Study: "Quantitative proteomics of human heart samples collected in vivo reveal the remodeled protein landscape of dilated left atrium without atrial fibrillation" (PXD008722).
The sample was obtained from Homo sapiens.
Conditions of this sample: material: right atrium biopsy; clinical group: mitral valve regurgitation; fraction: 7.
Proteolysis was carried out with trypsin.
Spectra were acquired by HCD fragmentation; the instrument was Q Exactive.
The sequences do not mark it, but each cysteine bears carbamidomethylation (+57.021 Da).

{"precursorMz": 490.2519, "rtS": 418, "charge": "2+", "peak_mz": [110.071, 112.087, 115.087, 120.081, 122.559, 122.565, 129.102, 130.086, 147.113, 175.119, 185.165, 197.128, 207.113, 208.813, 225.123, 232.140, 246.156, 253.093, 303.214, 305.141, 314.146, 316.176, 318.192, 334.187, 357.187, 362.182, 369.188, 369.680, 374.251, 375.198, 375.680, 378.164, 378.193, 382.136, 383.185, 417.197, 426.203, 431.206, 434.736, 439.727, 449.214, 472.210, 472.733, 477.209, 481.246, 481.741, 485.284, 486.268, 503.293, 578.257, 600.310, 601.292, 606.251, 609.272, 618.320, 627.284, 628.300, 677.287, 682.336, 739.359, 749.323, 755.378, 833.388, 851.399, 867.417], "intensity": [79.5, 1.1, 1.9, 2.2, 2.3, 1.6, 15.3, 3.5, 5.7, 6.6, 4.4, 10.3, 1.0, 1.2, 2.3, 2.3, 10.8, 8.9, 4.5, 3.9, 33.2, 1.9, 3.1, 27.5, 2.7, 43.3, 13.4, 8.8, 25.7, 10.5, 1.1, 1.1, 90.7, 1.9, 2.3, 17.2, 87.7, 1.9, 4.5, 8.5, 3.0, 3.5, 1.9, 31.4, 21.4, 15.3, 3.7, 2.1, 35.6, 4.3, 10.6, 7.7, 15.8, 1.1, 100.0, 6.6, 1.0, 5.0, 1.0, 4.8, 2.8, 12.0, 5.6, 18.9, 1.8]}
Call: [Gln->pyro-Glu]-QLHDEARK, probability 99%
Modifications: cyclisation to pyroglutamate on the N-terminus
Backbone bonds with an ion: 7 of 7
Protein: Vinculin (VCL, P18206)
Location: 904-911
Species: Homo sapiens
Order not fixed by the main ion series: none
Identified fragments: 147.113 y1; 303.214 y2; 374.251 y3; 503.293 y4; 618.320 y5; 755.378 y6; 378.193 y6++; 434.736 y7++; 225.123 b2; 362.182 b3; 477.209 b4; 606.251 b5; 677.287 b6; 833.388 b7; 417.197 b7++; 129.102 y1-H2O; 130.086 y1-NH3; 485.284 y4-H2O; 486.268 y4-NH3; 600.310 y5-H2O; 601.292 y5-NH3; 369.188 y6-H2O++; 369.680 y6-NH3++; 207.113 b2-H2O; 197.128 a2; 334.187 a3; 449.214 a4; 578.257 a5; 481.246 p-H2O++; 481.741 p-NH3++; 253.093 internal-HD; 357.187 internal-EAR; 382.136 internal-HDE; 110.071 Imm-H; 112.087 Imm-R-NH3